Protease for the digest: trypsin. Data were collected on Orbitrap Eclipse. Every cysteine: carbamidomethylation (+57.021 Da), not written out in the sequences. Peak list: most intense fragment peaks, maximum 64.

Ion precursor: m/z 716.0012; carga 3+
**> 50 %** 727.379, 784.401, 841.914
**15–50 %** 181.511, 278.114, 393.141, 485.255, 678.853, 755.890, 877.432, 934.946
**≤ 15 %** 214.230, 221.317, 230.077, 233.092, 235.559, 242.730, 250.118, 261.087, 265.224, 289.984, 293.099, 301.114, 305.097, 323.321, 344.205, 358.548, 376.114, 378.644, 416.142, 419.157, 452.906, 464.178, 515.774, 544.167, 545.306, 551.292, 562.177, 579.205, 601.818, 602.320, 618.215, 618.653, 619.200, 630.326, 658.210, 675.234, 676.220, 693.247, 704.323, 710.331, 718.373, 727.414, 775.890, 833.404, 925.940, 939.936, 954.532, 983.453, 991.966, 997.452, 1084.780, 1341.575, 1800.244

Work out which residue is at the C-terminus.
Arginine (R)

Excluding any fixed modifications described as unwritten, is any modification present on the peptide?
No, none to report.

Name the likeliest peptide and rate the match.
YNDADGGPPGTANGGTRPSVSR (prob. 0.99)

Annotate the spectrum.
  545.31 y5
  515.77 y10++
  551.29 y11++ +A
  601.82 y12++ +T
  630.33 y13++ +G
  678.85 y14++ +P
  727.38 y15++ +P
  755.89 y16++ +G
  784.40 y17++ +G
  841.91 y18++ +D
  877.43 y19++ +A
  934.95 y20++ +D
  991.97 y21++ +N
  278.11 b2 +YN
  393.14 b3 +D
  464.18 b4 +A
  579.21 b5 +D
  693.25 b7 +GG
  718.37 y15-H2O++
  775.89 y17-NH3++
  833.40 y18-NH3++
  925.94 y20-H2O++
  983.45 y21-NH3++
  261.09 b2-NH3
  376.11 b3-NH3
  562.18 b5-NH3
  618.22 b6-H2O
  619.20 b6-NH3
  675.23 b7-H2O
  676.22 b7-NH3
  250.12 a2
  710.33 precursor-NH3+++
  230.08 ND internal
  301.11 NDA internal
  416.14 NDAD internal
  602.32 y12++ isotope

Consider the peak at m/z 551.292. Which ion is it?
You are looking at y11++ at m/z 551.292, which corresponds to the last 11 residues (ANGGTRPSVSR), charge 2+.

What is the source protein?
Uncharacterized protein (CHLRE_12g511300v5, A0A2K3D2J5), residues 418 to 439.